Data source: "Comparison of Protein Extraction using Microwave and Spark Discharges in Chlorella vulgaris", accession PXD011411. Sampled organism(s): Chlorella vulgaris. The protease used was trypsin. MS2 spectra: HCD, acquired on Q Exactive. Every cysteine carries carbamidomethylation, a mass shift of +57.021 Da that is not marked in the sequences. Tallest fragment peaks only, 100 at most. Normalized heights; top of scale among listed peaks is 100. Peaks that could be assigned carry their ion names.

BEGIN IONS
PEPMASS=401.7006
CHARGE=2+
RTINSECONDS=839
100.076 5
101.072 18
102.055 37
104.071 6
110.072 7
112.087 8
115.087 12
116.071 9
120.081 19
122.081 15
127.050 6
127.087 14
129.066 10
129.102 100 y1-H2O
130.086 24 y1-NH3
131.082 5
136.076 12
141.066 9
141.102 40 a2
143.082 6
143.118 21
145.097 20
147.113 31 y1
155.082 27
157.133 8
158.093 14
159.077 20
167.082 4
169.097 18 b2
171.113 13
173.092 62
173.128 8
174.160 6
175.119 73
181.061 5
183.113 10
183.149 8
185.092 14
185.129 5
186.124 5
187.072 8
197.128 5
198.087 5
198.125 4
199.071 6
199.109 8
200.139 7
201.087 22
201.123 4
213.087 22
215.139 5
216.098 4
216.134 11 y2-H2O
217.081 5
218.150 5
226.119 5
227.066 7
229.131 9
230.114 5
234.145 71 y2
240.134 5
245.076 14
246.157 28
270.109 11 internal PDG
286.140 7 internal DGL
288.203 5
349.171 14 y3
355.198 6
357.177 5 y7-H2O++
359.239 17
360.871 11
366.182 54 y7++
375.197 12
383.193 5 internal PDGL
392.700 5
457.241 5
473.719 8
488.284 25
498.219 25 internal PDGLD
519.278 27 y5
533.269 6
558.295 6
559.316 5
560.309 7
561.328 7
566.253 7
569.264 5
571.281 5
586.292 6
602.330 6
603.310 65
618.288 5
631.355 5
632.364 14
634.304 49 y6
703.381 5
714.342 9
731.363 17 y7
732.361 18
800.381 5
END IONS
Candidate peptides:
* APDGLDSK, confident, 99%
Error: -0.2 ppm; From protein: EF-hand domain-containing protein (D9Q98_008245, A0A9D4TGC4); Residues: 31-38; Protein's organism: Chlorella vulgaris; Stretches of unproven order: G4-L5